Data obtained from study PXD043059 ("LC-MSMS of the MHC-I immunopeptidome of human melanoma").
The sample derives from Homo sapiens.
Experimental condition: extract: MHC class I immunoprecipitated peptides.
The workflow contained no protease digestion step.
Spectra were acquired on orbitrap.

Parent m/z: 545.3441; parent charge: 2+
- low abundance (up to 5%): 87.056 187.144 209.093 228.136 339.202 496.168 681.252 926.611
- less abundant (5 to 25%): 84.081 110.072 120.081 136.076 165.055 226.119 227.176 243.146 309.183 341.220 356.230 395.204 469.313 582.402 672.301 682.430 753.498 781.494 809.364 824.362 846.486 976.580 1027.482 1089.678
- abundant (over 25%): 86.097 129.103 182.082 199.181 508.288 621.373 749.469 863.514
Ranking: {"LLNKLIGRY": "confident"}
Modified residues: none; Chemical formula: C51H88N14O12; Precursor error: +2.8 ppm; Backbone bonds with an ion: 6 of 8; From protein: Dual specificity protein kinase TTK (TTK, P33981); Residues: 83-91; Taxon: Homo sapiens; Measured neutral mass: 1088.674 Da; Order not fixed by the main ion series: G7-R8
Peak labels: 84.081 K-17 immonium, 86.097 L/I immonium, 87.056 N immonium, 136.076 Y immonium, 182.082 y1, 199.181 a2, 227.176 b2, 228.136 internal LN, 243.146 internal NK, 341.220 b3, 356.230 internal LNK, 395.204 y3, 469.313 b4, 508.288 y4, 582.402 b5, 621.373 y5, 749.469 y6, 846.486 y7-17, 863.514 y7, 1089.678 p